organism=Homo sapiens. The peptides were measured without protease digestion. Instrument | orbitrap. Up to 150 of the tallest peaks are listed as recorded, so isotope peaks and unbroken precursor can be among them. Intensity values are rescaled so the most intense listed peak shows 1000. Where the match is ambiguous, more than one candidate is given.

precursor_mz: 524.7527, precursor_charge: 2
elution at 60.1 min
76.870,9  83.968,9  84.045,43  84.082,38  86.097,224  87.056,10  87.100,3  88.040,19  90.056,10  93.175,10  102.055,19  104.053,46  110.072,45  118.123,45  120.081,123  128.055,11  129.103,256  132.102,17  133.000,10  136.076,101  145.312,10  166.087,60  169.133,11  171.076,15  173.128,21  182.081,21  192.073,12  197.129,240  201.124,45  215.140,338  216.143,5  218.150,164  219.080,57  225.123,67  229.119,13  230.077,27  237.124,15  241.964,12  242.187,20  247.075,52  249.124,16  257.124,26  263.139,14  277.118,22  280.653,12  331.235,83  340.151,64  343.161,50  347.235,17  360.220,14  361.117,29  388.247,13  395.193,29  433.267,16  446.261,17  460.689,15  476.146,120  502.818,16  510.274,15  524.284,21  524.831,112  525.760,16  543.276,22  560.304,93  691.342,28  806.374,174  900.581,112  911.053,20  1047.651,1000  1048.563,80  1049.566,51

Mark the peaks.
90.056 y1 +A, 218.150 y2 +K, 331.235 y3 +I, 446.261 y4 +D, 560.304 y5 +N, 280.653 y5²⁺, 691.342 y6 +M, 806.374 y7 +D, 201.124 y2-NH3, 543.276 y5-NH3, 225.123 b2-H2O, 340.151 b3-H2O, 102.055 a1, 215.140 a2, 343.161 int. NDI, 361.117 int. DMN, 476.146 int. DMND, 84.045 imm E-H2O, 84.082 imm K-NH3, 86.097 imm L/I, 87.056 imm N, 88.040 imm D, 104.053 imm M, 87.100 imm L/I M+1, 216.143 a2 M+1

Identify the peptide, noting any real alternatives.
#1 EIDMNDIKA - 0.99

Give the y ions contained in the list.
y1, y2, y3, y4, y5, y6 and y7.

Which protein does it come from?
Annexin A1 (ANXA1, P04083), residues 305 to 313.

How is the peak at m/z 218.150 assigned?
m/z 218.150, ion y2, the last 2 residues (KA), charge 1+.